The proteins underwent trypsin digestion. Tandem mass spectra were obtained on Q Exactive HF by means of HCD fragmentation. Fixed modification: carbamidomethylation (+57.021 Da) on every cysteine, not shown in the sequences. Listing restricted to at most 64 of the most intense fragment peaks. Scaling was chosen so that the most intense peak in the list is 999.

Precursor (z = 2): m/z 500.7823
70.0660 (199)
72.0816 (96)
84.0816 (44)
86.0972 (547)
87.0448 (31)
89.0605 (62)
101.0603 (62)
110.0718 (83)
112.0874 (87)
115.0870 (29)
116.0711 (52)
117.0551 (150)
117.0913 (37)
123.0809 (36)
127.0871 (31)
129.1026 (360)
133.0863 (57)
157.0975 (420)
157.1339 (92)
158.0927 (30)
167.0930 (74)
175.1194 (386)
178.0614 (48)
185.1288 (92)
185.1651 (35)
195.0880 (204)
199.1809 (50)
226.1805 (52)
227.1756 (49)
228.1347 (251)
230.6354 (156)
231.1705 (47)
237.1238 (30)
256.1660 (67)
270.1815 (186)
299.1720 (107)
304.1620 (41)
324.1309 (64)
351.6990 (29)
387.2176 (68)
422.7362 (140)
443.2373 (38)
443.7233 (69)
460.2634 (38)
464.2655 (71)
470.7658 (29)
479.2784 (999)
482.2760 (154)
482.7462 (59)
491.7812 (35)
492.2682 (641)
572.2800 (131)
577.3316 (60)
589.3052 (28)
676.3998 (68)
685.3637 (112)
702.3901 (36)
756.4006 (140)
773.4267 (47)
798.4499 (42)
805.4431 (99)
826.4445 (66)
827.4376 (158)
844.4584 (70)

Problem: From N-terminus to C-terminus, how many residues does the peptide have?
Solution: Peptide length = 8 residues.

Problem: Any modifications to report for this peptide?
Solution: Yes, the peptide has carbamylation on the N-terminus.

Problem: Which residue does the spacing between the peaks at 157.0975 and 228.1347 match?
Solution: Observed 71.0372, residue mass 71.0371, matched to alanine (A).

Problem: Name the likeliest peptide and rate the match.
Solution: [Carbamyl]-LAALERER (probable)

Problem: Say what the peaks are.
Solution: {"L/I immonium": 86.0972, "R-NH3 immonium": 112.0874, "a1+": 129.1026, "b1+": 157.0975, "internal-AL-CO": 157.1339, "y1-NH3+": 158.0927, "y1+": 175.1194, "internal-AL": 185.1288, "b2+": 228.1347, "internal-AAL": 256.1660, "b3+": 299.1720, "y2+": 304.1620, "y5++": 351.6990, "y6++": 387.2176, "y7++": 422.7362, "y3-NH3+": 443.2373, "y3+": 460.2634, "precursor-H2O++": 491.7812, "precursor-NH3++": 492.2682, "y4-NH3+": 572.2800, "y4+": 589.3052, "y5-NH3+": 685.3637, "y5+": 702.3901, "y6-NH3+": 756.4006, "y6+": 773.4267, "a7+": 798.4499, "b7+": 826.4445, "y7-NH3+": 827.4376, "y7+": 844.4584}